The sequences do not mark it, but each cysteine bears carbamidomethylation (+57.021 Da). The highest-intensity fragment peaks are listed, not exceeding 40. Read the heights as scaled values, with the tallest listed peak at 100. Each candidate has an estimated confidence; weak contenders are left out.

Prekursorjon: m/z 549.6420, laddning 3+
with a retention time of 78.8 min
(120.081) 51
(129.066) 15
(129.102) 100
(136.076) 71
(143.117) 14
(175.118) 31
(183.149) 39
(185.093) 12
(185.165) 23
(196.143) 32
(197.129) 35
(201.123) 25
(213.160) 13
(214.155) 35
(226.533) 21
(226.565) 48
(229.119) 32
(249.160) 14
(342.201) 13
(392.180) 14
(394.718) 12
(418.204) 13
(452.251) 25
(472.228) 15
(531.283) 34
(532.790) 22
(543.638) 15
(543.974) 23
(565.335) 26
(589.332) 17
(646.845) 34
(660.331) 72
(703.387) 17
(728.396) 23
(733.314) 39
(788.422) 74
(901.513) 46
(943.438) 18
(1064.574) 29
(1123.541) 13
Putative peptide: QIIDIYLKELNER (99%)
Modifications: none | Monoisotopic mass: 1645.9039 Da | Explained intensity: 58% | Species: Fervidobacterium changbaicum | Observed mass: 1645.904 Da | Order taken from the database: Q1-I2, N11-E12
Assignments:
- y1, 175.118
- y3, 418.204
- y4, 531.283
- y5, 660.331
- y6, 788.422
- y6 2+, 394.718
- y7, 901.513
- y8, 1064.574
- y8 2+, 532.790
- y9 2+, 589.332
- y10 2+, 646.845
- y11 2+, 703.387
- b4-H2O, 452.251
- b5-H2O, 565.335
- b6-H2O, 728.396
- a2, 214.155
- precursor-H2O 3+, 543.638
- ID-CO internal, 201.123
- ID internal, 229.119
- IID internal, 342.201
- DIY internal, 392.180
- Y immonium, 136.076
- precursor-H2O 3+ iso1, 543.974

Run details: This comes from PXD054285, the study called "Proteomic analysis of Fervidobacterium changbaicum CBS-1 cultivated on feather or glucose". The biological material was derived from Fervidobacterium changbaicum. Recorded for this sample: strain: CBS-1; genome: CP026721. Enzymatic digestion was performed using trypsin. The data come from Orbitrap Exploris 480.